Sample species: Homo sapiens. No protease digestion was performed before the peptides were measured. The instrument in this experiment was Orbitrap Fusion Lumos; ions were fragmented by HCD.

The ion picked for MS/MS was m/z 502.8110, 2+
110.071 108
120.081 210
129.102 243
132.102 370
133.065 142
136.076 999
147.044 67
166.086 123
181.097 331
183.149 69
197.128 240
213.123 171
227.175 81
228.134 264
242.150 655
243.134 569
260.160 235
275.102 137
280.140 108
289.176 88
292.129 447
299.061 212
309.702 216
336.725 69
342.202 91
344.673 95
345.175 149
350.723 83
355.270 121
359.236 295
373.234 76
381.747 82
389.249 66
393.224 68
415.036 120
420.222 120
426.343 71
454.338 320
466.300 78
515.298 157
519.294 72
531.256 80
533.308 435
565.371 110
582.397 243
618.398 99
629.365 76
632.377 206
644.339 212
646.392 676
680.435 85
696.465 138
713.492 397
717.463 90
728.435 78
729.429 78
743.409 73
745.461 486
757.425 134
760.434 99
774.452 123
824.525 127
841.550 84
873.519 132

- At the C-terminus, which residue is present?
  Leucine or isoleucine, written L/I.

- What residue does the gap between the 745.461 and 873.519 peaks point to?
  Delta = 128.058; match: glutamine (Q) (residue mass 128.059).

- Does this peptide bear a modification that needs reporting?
  No, none.

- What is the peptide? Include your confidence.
  YQKLIVQI, secure

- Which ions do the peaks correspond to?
  132.102 y1 | 136.076 imm Y | 227.175 internal LI | 228.134 internal VQ | 242.150 y2-H2O | 243.134 y2-NH3 | 260.160 y2 | 275.102 b2-NH3 | 292.129 b2 | 342.202 y3-NH3 | 355.270 internal KLI | 373.234 b6(2+) | 420.222 b3 | 454.338 internal KLIV | 515.298 b4-H2O | 533.308 b4 | 618.398 a5 | 629.365 b5-NH3 | 646.392 b5 | 696.465 y6-NH3 | 713.492 y6 | 717.463 a6 | 728.435 b6-NH3 | 745.461 b6 | 824.525 y7-NH3 | 841.550 y7 | 873.519 b7

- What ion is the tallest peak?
  m/z 136.076 represents imm Y, namely the immonium ion of tyrosine.

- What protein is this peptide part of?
  Beta-chimaerin (CHN2, P52757), residues 452 to 459.